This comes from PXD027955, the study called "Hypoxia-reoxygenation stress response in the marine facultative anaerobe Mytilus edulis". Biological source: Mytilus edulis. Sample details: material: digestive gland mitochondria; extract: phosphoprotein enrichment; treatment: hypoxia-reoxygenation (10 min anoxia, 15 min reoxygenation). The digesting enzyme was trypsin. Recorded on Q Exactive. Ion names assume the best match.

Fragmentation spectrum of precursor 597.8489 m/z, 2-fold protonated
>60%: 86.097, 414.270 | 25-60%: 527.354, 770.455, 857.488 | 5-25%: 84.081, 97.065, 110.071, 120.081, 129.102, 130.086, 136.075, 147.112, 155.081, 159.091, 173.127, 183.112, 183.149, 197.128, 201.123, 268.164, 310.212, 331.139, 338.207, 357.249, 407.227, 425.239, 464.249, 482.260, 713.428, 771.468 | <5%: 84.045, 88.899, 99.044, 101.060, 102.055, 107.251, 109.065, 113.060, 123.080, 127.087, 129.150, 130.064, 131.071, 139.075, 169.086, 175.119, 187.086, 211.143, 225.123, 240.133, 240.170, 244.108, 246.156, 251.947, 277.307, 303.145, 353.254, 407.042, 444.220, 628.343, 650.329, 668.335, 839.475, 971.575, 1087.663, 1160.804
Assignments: y1 +K at 147.11; y3 +PI at 357.25; y4 +G at 414.27; y5 +I at 527.35; y6 +W at 713.43; y7 +G at 770.46; y8 +S at 857.49; b2 +[Gln->pyro-Glu]-QL at 225.12; b3 +L at 338.21; b4 +S at 425.24; b5 +G at 482.26; b6 +W at 668.34; y1-H2O at 129.10; y1-NH3 at 130.09; y8-H2O at 839.48; b4-H2O at 407.23; b5-H2O at 464.25; b6-H2O at 650.33; a1 at 84.05; a2 at 197.13; a3 at 310.21; internal GP-CO at 127.09; internal GP at 155.08; internal LS-CO at 173.13; internal LS-H2O at 183.11; internal PI-CO at 183.15; internal LS at 201.12; internal PI at 211.14; internal GW at 244.11; internal IGP at 268.16; internal SGW at 331.14; internal LSGW at 444.22; imm. K-NH3 at 84.08; imm. L/I at 86.10; imm. W at 159.09
What it could be: {"[Gln->pyro-Glu]-QLLSGWIGPIK": "99%"}
Monoisotopic mass: 1193.6808 Da; Mass error: +2.0 ppm; Share of listed intensity explained: 85%; Bond coverage: 8 of 10; Order taken from the database: Q1-L2, P9-I10